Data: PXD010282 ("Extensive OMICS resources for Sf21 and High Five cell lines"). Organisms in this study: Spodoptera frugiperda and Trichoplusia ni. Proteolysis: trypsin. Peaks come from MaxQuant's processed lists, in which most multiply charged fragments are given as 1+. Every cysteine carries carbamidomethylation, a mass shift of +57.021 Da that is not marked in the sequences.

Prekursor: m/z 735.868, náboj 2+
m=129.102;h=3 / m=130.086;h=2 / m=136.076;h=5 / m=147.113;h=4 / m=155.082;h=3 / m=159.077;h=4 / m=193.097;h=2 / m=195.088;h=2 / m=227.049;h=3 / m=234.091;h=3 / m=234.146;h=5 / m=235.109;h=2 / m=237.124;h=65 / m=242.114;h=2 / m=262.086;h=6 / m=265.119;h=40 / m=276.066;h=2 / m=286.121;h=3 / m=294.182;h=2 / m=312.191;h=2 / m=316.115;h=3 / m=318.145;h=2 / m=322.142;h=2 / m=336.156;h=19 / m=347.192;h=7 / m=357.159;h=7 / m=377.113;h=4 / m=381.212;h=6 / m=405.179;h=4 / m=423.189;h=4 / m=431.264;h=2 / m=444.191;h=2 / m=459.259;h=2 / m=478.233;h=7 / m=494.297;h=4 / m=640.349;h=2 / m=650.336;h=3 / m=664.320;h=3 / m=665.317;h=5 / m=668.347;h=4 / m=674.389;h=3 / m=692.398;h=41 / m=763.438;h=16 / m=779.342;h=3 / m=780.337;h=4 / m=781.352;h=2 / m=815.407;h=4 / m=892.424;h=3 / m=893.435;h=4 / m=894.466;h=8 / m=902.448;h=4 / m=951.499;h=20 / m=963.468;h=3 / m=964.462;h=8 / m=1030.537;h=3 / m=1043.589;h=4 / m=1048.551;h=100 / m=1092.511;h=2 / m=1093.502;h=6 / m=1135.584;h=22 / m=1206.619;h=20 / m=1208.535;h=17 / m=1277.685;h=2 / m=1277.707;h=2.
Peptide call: TYASPGMAPTLFSK (firm, 99%)
Chemical formula: C67H103N15O20S
Monoisotopic mass: 1469.7225 Da
Explained intensity: 76%
Bond coverage: 10 of 13
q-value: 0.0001
Protein: U3 small nucleolar RNA-associated protein 25 homolog (LOC113504781, A0A7E5WQJ0)
Residues: 219-232
Observed mass: 1469.721 Da
Annotated peaks: y(1) at 147.113, y(2) at 234.146, y(3) at 381.212, y(4) at 494.297, y(6) at 692.398, y(7) at 763.438, y(9) at 951.499, y(10) at 1048.551, y(11) at 1135.584, y(12) at 1206.619, b(2) at 265.119, b(3) at 336.156, b(4) at 423.189, b(8) at 779.342, y(1)-H2O at 129.102, y(1)-NH3 at 130.086, y(6)-H2O at 674.389, y(10)-H2O at 1030.537, b(3)-H2O at 318.145, b(4)-H2O at 405.179, a(2) at 237.124, internal PG at 155.082, internal AS at 159.077, internal YA at 235.109, internal SPG at 242.114, internal PGM at 286.121, internal PTL-H2O at 294.182, internal PTL at 312.191, internal YAS at 322.142, internal PGMA at 357.159, internal PTLF at 459.259, Y immonium at 136.076